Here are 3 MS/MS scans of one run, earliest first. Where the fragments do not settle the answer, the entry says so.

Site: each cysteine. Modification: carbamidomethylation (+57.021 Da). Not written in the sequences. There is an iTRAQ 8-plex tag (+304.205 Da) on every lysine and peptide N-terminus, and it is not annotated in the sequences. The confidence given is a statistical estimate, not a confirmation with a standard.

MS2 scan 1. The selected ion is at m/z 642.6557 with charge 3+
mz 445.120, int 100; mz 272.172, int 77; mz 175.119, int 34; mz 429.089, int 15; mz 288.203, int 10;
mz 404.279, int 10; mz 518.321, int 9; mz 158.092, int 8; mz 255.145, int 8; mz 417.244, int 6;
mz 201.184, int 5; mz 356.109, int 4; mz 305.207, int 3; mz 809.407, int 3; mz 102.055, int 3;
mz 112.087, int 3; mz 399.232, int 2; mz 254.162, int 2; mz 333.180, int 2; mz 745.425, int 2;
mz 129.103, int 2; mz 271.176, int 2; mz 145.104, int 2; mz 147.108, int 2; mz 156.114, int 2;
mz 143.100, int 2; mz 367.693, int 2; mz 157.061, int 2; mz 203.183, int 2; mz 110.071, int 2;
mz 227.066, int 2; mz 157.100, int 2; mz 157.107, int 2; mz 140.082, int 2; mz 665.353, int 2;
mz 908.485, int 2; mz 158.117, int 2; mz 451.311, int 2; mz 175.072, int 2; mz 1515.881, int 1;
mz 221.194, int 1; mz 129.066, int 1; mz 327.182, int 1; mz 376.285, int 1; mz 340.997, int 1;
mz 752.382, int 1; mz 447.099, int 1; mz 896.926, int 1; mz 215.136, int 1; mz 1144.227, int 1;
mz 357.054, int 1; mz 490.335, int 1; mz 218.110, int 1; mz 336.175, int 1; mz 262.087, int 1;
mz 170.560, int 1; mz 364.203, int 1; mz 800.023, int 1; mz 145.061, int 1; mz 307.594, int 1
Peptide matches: unknown
Observed mass: 1924.945 Da

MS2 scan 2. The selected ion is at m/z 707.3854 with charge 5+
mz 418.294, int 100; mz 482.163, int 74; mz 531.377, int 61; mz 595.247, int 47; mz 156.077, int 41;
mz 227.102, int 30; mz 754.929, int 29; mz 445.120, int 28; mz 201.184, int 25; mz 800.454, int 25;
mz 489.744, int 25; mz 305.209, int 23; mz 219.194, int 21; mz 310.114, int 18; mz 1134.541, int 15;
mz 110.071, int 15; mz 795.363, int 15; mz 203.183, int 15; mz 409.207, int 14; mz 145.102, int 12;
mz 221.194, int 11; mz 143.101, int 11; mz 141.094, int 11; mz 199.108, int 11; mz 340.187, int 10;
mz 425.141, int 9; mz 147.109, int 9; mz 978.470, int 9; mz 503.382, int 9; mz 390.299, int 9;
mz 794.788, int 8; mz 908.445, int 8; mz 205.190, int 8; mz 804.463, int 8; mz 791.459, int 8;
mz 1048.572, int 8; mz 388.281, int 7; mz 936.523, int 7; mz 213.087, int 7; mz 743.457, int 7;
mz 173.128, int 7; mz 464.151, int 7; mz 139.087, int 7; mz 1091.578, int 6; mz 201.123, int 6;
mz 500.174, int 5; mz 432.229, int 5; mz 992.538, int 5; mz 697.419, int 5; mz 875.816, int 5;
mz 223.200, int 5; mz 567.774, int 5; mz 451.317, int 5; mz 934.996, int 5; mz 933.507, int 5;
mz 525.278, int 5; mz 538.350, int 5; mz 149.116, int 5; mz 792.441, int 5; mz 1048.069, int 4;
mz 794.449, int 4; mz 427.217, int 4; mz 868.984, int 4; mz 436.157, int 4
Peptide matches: unassigned
Observed mass: 3531.891 Da

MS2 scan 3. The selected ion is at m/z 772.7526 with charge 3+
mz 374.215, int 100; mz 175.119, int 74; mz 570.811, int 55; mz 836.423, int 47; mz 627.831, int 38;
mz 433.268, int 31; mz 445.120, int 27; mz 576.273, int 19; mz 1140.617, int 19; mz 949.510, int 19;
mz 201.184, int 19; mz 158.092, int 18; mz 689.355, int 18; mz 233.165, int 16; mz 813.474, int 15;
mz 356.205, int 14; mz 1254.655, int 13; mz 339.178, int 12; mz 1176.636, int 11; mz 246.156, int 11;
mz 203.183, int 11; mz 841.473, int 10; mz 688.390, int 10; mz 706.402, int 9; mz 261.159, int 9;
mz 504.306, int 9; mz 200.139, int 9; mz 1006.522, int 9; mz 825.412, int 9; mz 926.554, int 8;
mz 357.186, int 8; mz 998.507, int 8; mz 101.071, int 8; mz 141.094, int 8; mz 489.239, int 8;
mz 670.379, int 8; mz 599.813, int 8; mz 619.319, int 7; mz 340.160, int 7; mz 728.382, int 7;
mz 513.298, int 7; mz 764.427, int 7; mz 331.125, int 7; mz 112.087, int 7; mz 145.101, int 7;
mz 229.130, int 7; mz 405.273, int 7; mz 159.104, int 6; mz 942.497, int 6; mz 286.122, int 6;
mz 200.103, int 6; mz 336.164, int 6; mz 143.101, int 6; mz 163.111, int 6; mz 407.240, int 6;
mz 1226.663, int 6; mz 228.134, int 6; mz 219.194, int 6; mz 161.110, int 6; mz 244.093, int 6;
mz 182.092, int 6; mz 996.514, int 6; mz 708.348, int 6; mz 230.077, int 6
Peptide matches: none found
Observed mass: 2315.236 Da

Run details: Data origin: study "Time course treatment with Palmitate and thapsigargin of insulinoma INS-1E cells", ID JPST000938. The sample was sourced from Rattus rattus. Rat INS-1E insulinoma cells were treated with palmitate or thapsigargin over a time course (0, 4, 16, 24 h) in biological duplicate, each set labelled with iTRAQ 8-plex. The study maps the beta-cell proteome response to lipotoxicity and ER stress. Peptides were generated by digestion with trypsin. Spectra from LTQ Orbitrap Velos, fragmentation method HCD.